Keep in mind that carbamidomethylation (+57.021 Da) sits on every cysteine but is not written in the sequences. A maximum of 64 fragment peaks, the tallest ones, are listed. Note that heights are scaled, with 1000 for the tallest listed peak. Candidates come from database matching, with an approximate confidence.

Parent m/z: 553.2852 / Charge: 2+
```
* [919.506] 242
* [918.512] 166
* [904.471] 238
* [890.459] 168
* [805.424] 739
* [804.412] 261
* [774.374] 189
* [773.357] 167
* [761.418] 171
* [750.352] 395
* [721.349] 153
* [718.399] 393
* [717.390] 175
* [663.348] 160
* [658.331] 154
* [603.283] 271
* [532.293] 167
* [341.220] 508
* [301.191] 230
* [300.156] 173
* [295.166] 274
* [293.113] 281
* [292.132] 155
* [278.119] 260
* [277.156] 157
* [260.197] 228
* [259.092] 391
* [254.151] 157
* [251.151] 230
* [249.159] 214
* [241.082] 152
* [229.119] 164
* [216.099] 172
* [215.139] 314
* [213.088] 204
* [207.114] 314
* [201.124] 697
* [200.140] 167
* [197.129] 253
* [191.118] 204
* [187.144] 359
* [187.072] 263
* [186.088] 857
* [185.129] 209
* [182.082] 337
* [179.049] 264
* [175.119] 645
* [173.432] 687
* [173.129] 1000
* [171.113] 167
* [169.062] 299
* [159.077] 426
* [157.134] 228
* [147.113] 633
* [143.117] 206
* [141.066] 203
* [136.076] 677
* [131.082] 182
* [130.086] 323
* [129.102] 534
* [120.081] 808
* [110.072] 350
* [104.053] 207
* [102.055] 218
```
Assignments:
mz,ion
147.113,y1 +K
260.197,y2 +I
761.418,y6
890.459,y7 +E
159.077,b2 +TG
216.099,b3 +G
129.102,y1-H2O
130.086,y1-NH3
141.066,b2-H2O
131.082,a2
102.055,Imm-E
104.053,Imm-M
Best hit: TGGEQEMLIK
Certainty: 0.90
Mods: none; Monoisotopic mass: 1104.5485 Da; Precursor error: +6.6 ppm; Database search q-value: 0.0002; Observed mass: 1104.556 Da; Stretches of unproven order: T1-G2, Q5-L8

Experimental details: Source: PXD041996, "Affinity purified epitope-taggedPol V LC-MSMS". In terms of species, the sample is from Arabidopsis thaliana. Sample details: strain: T87 cell line; material: cultured cells; genotype: stably expressing 3xFLAG-10xHis-NRPE1 and GFP; extract: anti-FLAG affinity purified Pol V complex; medium: JPL3 medium. enzyme=trypsin. Spectra were recorded on Q Exactive using HCD fragmentation.